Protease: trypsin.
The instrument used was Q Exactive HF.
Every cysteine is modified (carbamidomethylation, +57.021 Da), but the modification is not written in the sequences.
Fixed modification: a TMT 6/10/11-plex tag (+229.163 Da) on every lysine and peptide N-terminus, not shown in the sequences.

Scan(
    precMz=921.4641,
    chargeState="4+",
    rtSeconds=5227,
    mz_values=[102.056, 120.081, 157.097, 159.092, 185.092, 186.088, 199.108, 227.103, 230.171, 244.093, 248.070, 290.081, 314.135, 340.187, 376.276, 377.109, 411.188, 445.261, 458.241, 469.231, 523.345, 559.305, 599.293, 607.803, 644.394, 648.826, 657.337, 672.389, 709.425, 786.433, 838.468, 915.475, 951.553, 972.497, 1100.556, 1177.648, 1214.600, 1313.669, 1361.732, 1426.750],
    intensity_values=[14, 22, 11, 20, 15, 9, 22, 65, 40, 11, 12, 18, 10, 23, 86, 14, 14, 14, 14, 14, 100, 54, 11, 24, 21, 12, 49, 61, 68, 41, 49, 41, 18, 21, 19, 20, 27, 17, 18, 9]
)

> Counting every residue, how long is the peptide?
It has 28 residues.

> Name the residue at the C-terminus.
K, lysine.

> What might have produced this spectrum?
SQNINEGQNVLFSCEVSGEPSPEIEWFK (99%)

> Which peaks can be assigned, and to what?
102.056: imm(E); 120.081: imm(F); 157.097: internal PS-CO; 159.092: imm(W); 185.092: internal PS; 186.088: internal GQ; 199.108: internal EP-CO; 227.103: internal EP; 230.171: tag ion; 244.093: internal NE; 248.070: internal SC; 290.081: internal CE; 314.135: internal EPS; 340.187: internal PEI; 376.276: y1; 411.188: internal EPSP; 445.261: b2; 469.231: internal PEIE; 523.345: y2; 559.305: b3; 644.394: a4; 672.389: b4; 709.425: y3; 786.433: b5; 838.468: y4; 915.475: b6; 951.553: y5; 972.497: b7; 1100.556: b8; 1177.648: y7; 1214.600: b9; 1313.669: b10; 1361.732: y9; 1426.750: b11

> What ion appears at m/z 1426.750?
You are looking at b11 at m/z 1426.750, which corresponds to the first 11 residues (SQNINEGQNVL), charge 1+.